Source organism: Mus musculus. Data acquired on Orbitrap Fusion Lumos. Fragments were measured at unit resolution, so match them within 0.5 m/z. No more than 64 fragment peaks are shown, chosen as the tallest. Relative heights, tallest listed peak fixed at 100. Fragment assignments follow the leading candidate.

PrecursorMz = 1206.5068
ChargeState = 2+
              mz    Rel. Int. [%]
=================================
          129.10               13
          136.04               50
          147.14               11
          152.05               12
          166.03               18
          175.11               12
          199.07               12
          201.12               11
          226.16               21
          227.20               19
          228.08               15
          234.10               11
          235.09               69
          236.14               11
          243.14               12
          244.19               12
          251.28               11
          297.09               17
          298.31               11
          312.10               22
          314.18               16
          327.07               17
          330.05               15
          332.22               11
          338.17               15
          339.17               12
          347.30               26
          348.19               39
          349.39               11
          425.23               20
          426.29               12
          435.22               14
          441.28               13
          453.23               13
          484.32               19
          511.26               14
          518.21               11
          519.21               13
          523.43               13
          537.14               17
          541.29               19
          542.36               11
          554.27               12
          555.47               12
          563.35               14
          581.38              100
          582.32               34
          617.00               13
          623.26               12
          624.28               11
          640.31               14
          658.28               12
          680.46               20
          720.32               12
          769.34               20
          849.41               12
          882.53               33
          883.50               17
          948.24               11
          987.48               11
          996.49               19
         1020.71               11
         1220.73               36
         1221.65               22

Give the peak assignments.
129.10 (y1-H2O), 147.14 (y1), 234.10 (y2), 347.30 (y3), 425.23 (b4-H3PO4), 484.32 (y4), 554.27 (b5-H3PO4), 563.35 (y5-H2O), 581.38 (y5), 582.32 (y5 isotope), 680.46 (y6), 882.53 (y8), 883.50 (y8 isotope), 1220.73 (y11), 1221.65 (y11 isotope)

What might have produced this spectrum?
LNS(ph)QES(ph)DEEPQISDVPHISK (prob. 0.99)

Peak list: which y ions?
y1, y2, y3, y4, y5, y6, y8 and y11.

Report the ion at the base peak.
The ion y5 gives the peak at m/z 581.38; it corresponds to the last 5 residues (PHISK), charge 1+.

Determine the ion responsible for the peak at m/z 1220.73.
The signal at m/z 1220.73 corresponds to y11, namely the last 11 residues (PQISDVPHISK), charge 1+.